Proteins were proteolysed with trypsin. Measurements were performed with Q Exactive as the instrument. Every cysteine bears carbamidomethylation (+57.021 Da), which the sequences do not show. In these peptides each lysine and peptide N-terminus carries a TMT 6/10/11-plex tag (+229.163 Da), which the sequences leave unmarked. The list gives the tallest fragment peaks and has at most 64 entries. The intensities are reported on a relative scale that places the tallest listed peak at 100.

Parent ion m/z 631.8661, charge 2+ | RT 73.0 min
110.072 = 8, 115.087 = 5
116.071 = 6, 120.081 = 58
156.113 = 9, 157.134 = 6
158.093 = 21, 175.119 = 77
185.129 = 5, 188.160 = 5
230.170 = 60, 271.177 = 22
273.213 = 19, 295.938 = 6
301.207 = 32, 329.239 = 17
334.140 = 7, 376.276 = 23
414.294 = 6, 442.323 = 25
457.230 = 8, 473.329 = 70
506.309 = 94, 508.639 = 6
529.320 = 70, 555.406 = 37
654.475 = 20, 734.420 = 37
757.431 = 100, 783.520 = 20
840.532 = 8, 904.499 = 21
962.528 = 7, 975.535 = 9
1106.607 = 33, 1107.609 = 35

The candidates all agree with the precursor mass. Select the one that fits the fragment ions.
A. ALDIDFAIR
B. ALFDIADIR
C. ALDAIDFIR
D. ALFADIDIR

A
A count of matched b and y ions gives 10 for A, 5 for B, 7 for C and 5 for D.

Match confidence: 0.99
Interpreted peaks: 120.081 (imm(F)), 157.134 (int(AI-28)), 158.093 (y1-17), 175.119 (y1), 185.129 (int(AI)), 230.170 (tag ion), 271.177 (y2-17), 273.213 (a1), 301.207 (b1), 334.140 (int(DFA)), 414.294 (b2), 457.230 (int(LDID)), 506.309 (y4), 529.320 (b3), 734.420 (y6), 757.431 (b5), 904.499 (b6), 962.528 (y8), 975.535 (b7)